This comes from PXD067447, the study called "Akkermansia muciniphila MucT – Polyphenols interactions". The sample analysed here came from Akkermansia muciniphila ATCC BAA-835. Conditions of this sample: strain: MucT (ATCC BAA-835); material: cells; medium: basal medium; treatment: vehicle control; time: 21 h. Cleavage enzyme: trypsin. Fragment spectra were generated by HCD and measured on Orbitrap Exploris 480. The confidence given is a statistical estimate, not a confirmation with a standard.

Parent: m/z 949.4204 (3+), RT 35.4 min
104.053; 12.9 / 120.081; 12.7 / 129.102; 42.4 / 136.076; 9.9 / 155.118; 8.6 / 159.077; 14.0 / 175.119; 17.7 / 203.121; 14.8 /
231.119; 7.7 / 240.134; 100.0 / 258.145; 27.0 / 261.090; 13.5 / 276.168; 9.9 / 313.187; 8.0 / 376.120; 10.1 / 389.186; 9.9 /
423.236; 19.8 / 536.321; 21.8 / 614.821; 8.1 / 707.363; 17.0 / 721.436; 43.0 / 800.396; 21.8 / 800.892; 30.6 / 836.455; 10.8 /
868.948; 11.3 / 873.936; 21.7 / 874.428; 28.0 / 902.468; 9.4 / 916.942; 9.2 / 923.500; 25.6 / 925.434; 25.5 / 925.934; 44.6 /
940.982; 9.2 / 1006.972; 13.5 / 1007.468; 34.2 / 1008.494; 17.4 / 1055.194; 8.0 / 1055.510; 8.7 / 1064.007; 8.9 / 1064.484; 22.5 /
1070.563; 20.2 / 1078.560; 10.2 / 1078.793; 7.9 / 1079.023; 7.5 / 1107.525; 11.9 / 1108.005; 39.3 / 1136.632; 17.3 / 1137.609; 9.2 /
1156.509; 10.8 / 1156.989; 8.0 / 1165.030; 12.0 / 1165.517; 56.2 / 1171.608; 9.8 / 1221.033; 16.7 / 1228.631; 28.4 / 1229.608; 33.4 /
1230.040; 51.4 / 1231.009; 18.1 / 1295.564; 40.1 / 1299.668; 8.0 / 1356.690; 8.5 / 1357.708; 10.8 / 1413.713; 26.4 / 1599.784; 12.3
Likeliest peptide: GTVMEDSNYCFGEGGAGTFSDGKLFTR [secure]
Modified residues: none | Formula: C122H180N32O43S2 | Monoisotopic mass: 2845.2323 Da | Precursor mass error: +2.5 ppm | Share of listed intensity explained: 57% | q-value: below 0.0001
Annotated peaks: imm(M) = 104.053 | imm(F) = 120.081 | imm(Y) = 136.076 | b2 = 159.077 | y1 = 175.119 | int. VM-CO = 203.121 | int. VM = 231.119 | b3-H2O = 240.134 | b3 = 258.145 | int. ME = 261.090 | y2 = 276.168 | int. MED = 376.120 | b4 = 389.186 | y3 = 423.236 | y4 = 536.321 | y11 2+ = 614.821 | y14 2+ = 707.363 | y6 = 721.436 | y16 2+ = 800.396 | y16 2+ 13C = 800.892 | y7 = 836.455 | y17 2+ = 873.936 | y8 = 923.500 | y18 2+ = 925.434 | y18 2+ 13C = 925.934 | y19 2+ = 1006.972 | y9 = 1070.563 | y22-NH3 2+ = 1156.509 | y22 2+ = 1165.030 | y10 = 1171.608 | y23-NH3 2+ = 1221.033 | y11 = 1228.631 | y12 = 1299.668 | y13 = 1356.690 | y14 = 1413.713 | y16 = 1599.784